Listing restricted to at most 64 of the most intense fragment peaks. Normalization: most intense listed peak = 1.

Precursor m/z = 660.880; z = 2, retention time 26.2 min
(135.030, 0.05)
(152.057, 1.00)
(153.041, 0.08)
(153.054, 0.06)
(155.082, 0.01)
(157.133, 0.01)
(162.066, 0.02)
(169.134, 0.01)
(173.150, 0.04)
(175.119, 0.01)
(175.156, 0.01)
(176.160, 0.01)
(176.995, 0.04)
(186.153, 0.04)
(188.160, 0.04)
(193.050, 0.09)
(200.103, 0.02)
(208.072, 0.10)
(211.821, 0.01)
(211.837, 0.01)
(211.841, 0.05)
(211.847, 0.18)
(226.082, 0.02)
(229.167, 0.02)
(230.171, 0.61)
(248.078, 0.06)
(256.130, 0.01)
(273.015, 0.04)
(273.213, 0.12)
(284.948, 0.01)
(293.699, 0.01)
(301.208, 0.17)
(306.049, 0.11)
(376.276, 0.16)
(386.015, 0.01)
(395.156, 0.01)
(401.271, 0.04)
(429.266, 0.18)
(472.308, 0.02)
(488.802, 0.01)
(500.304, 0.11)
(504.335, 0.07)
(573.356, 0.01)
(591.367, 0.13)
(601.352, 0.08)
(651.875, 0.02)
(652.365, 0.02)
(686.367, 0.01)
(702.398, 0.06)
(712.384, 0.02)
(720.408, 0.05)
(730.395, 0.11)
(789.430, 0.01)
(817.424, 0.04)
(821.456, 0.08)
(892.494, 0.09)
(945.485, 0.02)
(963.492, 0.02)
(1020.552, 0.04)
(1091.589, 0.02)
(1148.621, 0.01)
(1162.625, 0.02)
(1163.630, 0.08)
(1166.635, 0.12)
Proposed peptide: [+229.1629]-AQATESQK[+229.1629] (prob. 99%)
Formula: C50[13C]8H99N13[15N]2O19 | Calculated monoisotopic mass: 1319.7451 Da | Intensity explained: 48% | Protein: LIM domain and actin-binding protein 1 (Lima1, Q9ERG0) | Neutral mass: 1319.745 Da
Peak labels: y1 (376.276); y2 (504.335); y3 (591.367); y4 (720.408); y5 (821.456); y6 (892.494); y7 (1020.552); b1 (301.208); b2 (429.266); b3 (500.304); b4 (601.352); b5 (730.395); b6 (817.424); b7 (945.485); y3-H2O (573.356); y4-H2O (702.398); b5-H2O (712.384); a1 (273.213); a2 (401.271); a3 (472.308); a6 (789.430); prec-H2O 2+ (651.875); prec-NH3 2+ (652.365); cleaved tag (230.171)

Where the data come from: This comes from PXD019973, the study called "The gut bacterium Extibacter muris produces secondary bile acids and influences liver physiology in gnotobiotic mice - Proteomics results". Sample from Mus musculus. Liver lysed in urea/CHAPS buffer, desalted, TMT-10-plex labelled; nano-UPLC (C18, 150 min gradient) on Q Exactive HF; search against mouse UniProt in ProteomeDiscoverer 2.2. Conditions of this sample: material: liver. The protease used was trypsin. Data acquired on Q Exactive HF.